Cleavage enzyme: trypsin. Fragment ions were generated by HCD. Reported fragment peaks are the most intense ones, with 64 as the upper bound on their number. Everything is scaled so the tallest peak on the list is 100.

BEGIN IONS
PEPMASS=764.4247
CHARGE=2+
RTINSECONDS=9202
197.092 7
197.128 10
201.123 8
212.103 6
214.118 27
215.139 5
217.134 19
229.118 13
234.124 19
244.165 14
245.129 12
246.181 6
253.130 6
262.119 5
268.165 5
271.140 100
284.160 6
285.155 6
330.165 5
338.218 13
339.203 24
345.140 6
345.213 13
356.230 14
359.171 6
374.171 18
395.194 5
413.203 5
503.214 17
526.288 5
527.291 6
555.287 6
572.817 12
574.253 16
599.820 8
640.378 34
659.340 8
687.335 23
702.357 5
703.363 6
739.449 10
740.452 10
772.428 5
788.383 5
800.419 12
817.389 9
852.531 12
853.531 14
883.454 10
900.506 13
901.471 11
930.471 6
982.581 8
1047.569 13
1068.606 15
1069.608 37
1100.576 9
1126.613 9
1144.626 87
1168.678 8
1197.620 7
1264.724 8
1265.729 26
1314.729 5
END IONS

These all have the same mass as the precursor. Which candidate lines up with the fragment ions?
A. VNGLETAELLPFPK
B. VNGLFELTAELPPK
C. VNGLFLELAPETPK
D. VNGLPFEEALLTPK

D
Matched b and y fragment ions: 6 for A, 6 for B, 7 for C and 9 for D.

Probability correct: 0.99
What each peak is: b2-NH3 (197.092) | b2 (214.118) | y2 (244.165) | b3-H2O (253.130) | int GLP (268.165) | b3 (271.140) | int NGL (285.155) | y3 (345.213) | int PFE (374.171) | int PFEE (503.214) | y10++ (572.817) | int PFEEA (574.253) | int PFEEAL (687.335) | y8 (900.506) | y9 (1047.569) | y10-H2O (1126.613) | y10 (1144.626) | y12 (1314.729)
Likely interfering peptide: NFPVSELVPLASPR [z=2] - b2 (262.119) | b3 (359.171) | y6 (640.378) | y7 (739.449) | y8 (852.531) | y10 (1068.606) | y12 (1264.724)